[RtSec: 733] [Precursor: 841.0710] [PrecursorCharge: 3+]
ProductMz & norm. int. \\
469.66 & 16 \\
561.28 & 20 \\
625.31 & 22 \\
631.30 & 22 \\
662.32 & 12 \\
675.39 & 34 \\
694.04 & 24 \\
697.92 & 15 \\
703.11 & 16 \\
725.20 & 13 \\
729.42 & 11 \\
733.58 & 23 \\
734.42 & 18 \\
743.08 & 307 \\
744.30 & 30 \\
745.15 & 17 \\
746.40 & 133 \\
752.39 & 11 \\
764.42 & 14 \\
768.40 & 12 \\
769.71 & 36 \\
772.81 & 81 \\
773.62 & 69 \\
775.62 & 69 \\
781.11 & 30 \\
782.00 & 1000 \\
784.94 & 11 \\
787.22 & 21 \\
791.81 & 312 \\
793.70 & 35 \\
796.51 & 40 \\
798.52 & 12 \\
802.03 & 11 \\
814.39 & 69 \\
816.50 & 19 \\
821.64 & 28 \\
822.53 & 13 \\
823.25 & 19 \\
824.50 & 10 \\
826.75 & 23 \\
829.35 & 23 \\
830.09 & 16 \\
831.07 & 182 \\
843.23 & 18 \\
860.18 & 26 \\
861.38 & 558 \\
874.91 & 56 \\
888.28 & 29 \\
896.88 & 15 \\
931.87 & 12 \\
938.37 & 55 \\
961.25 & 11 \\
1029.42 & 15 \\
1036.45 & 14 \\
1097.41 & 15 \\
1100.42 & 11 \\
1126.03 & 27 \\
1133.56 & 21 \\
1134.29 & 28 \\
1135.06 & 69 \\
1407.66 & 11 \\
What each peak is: y5 at 675.39 | y14(2+) at 831.07 | b4 at 631.30 | b5 +D at 746.40 | b6 +D at 861.38 | b12(2+) at 743.08 | b13(2+) +P at 791.81 | y8-98 at 938.37 | y13-98(2+) at 733.58 | b15-98(2+) at 874.91 | y14-98(2+) or y13(2+) at 782.00
Match: (+229.16)-GSQEDDPAATQRPPS(+79.97)NGGAK(+229.16) [high, 99%]
Chemical formula: C95[13C]8H168N29[15N]2O40P
Error: -4.0 ppm
Matched intensity: 69%
Cleavages seen: 6 of 19
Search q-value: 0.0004
Taxon: Homo sapiens
Neutral mass: 2520.191 Da
Order not shown by the fragments: G1-E4, P7-R12, P14-S15, N16-K20

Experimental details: Sample source (organism): Homo sapiens. The sample: strain: HEK293T; material: cells; extract: phosphopeptide enrichment (Fe-NTA); fraction: 3. The peptides result from digestion with trypsin. Peptides were fragmented with CID and the spectra were recorded on Orbitrap Fusion Lumos. Expect fragment mass errors of up to 0.5 m/z.